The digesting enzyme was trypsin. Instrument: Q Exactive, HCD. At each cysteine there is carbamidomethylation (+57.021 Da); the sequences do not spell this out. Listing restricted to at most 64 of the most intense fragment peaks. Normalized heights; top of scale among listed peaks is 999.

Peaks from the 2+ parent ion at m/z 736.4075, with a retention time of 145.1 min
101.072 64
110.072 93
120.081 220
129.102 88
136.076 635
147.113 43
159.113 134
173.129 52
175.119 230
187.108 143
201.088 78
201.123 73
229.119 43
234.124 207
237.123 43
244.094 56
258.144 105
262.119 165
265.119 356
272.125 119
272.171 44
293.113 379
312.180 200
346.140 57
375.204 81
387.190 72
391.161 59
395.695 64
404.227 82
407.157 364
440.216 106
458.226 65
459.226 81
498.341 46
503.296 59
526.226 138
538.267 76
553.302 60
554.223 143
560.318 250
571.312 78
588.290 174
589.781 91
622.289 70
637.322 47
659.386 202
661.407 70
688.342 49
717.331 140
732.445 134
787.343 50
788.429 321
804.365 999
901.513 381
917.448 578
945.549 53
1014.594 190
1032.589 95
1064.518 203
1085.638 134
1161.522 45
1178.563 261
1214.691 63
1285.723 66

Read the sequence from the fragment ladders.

Precursor (2+) at m/z 736.4075: neutral mass 1470.800 Da.

The y ladder begins at 19.018 (water plus a proton) and is read from the C-terminus:
y1 175.119: +156.101 = R
y3 404.227: +229.108 = possibly Q + T
y4 503.296: +99.069 = V
y5 560.318: +57.022 = G
y6 659.386: +99.068 = V
y7 788.429: +129.043 = E
y8 901.513: +113.084 = L/I
y9 1014.594: +113.081 = L/I
y10 1085.638: +71.044 = A
y11 1214.691: +129.053 = E
y12 1285.723: +71.032 = A
From the final y ion to the whole peptide (MH+): 186.08 = possibly W, or S + V

The b ions, taken from the N-terminus, build up from a proton (1.007):
b2 187.108: +186.101 = possibly S + V
b3 258.144: +71.036 = A
b4 387.190: +129.046 = E
b5 458.226: +71.036 = A
b6 571.312: +113.086 = L/I

So far the sequence reads [186.101 Da]AEALLEVGV[229.108 Da]R, with masses in place of the unread parts. Mass does not tell L from I, so L stands for either.

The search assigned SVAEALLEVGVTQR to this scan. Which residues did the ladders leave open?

SV weighs 186.100, for the gap of 186.101.
TQ weighs 229.106, for the gap of 229.108.
The whole peptide comes to 1470.804 Da, against 1470.800 measured.

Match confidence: confident, 99%
Peak labels: [(101.072, "Q immonium"), (159.113, "a2"), (175.119, "y1"), (187.108, "b2"), (258.144, "b3"), (272.125, "int AEA"), (387.190, "b4"), (404.227, "y3"), (440.216, "b5-H2O"), (458.226, "b5"), (503.296, "y4"), (553.302, "b6-H2O"), (560.318, "y5"), (571.312, "b6"), (659.386, "y6"), (788.429, "y7"), (901.513, "y8"), (1014.594, "y9"), (1085.638, "y10"), (1214.691, "y11"), (1285.723, "y12")]